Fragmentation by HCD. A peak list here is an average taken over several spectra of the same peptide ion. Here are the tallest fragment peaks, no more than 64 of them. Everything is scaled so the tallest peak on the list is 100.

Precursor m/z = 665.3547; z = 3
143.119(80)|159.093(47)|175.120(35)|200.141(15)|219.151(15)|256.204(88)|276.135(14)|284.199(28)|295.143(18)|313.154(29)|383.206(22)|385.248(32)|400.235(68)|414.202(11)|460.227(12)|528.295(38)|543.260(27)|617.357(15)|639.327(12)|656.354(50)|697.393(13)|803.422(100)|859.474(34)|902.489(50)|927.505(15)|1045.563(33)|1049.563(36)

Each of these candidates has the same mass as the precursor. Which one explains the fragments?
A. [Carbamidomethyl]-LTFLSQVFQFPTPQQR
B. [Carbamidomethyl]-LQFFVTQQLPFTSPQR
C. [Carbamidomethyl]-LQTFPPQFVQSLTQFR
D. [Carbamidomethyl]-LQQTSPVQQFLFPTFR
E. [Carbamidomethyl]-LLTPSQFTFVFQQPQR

E fits best.

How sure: 99%
Fragment annotation:
| m/z | ion |
|---|---|
| 143.12 | a1 |
| 175.12 | y1 |
| 256.20 | a2 |
| 276.14 | internal QF |
| 284.20 | b2 |
| 295.14 | internal PSQ-H2O |
| 313.15 | internal PSQ |
| 383.21 | y3-NH3 |
| 385.25 | b3 |
| 400.24 | y3 |
| 414.20 | internal TPSQ |
| 460.23 | internal PSQF |
| 528.30 | y4 |
| 639.33 | y5-NH3 |
| 656.35 | y5 |
| 697.39 | b6 |
| 803.42 | y6 |
| 902.49 | y7 |
| 927.51 | b8-H2O |
| 1049.56 | y8 |